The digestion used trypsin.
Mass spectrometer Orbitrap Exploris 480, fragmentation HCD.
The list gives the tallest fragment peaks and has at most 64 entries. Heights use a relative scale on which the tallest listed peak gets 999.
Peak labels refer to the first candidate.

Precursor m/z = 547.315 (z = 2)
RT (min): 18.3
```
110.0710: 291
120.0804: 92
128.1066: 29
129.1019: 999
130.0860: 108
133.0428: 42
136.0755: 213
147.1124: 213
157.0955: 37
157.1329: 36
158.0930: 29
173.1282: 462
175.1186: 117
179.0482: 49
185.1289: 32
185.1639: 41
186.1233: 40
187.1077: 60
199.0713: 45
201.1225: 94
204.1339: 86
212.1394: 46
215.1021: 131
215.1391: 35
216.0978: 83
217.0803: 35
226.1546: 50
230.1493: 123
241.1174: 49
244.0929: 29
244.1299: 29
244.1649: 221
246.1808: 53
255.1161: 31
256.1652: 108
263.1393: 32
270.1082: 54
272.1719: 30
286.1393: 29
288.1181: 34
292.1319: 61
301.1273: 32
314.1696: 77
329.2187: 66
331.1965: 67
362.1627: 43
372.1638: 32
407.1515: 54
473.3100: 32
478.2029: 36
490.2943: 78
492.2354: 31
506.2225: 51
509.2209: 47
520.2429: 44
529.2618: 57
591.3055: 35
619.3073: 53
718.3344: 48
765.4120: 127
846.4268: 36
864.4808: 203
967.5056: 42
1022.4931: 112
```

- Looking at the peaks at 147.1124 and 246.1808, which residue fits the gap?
  The gap is 99.0684, which matches valine (V), residue mass 99.0684.

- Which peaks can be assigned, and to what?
  y1 (147.11) | y2 (246.18) | y4 (473.31) | y6 (765.41) | y7 (864.48) | b2 (230.15) | b3 (329.22) | y1-18 (129.10) | y1-17 (130.09) | b2-18 (212.14) | b6-17 (718.33) | int VYEN (506.22) | int YENI (520.24) | imm Y (136.08)

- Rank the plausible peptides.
  TKVYENIVK
Conf.: very strong
Alternative assignments: none close